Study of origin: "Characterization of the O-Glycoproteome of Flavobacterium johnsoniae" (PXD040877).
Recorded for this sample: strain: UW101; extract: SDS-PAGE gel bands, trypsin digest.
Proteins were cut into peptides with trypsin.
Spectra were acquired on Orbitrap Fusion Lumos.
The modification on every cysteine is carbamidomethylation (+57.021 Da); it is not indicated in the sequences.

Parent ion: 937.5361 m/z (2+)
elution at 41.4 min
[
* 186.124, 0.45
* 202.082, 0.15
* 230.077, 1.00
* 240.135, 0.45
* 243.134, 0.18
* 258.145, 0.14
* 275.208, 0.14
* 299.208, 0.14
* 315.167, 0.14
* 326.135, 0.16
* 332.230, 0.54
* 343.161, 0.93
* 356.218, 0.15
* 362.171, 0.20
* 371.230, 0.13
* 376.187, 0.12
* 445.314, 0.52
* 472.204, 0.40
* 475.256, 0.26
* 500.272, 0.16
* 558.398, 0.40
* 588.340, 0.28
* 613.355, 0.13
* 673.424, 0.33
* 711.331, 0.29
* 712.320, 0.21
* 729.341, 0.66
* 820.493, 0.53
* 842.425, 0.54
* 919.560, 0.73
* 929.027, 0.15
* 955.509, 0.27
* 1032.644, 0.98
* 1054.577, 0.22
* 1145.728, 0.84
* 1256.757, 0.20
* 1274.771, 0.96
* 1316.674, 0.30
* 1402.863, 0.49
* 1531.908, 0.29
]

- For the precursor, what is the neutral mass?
  From (m/z − 1.00728) × 2 we get 1873.058 Da.

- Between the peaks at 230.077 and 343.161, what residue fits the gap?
  Observed difference: 113.084. Matching residue: leucine or isoleucine (L/I). Residue mass: 113.084.

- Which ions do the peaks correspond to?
  275.208 [y2]; 332.230 [y3]; 445.314 [y4]; 558.398 [y5]; 673.424 [y6]; 820.493 [y7]; 919.560 [y8]; 1032.644 [y9]; 1145.728 [y10]; 1274.771 [y11]; 1402.863 [y12]; 1531.908 [y13]; 230.077 [b2]; 343.161 [b3]; 472.204 [b4]; 729.341 [b6]; 842.425 [b7]; 955.509 [b8]; 1054.577 [b9]; 1316.674 [b11]; 1256.757 [y11-H2O]; 326.135 [b3-NH3]; 711.331 [b6-H2O]; 712.320 [b6-NH3]; 202.082 [a2]; 315.167 [a3]; 929.027 [prec-NH3++]; 186.124 [internal-GK]; 240.135 [internal-EK-H2O]; 243.134 [internal-LE]; 258.145 [internal-EK]; 299.208 [internal-LGK]; 356.218 [internal-EII]; 362.171 [internal-VFD]; 371.230 [internal-LEK]; 376.187 [internal-FDI]; 475.256 [internal-IVFD]; 500.272 [internal-LEKE]

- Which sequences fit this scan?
  NDLEKEIIVFDILGKK
Assignment confidence: almost certain, 99%

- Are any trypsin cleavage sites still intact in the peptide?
  Missed cleavages: 2; C-terminal to K5 and K15.

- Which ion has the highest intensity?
  It is b2 at m/z 230.077: the first 2 residues (ND), charge 1+.

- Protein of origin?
  Secretion system C-terminal sorting domain-containing protein (Fjoh_0547, A5FMH8), residues 58 to 73.

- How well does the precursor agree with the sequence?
  The calculated m/z is 937.5353, so the error is +0.8 ppm.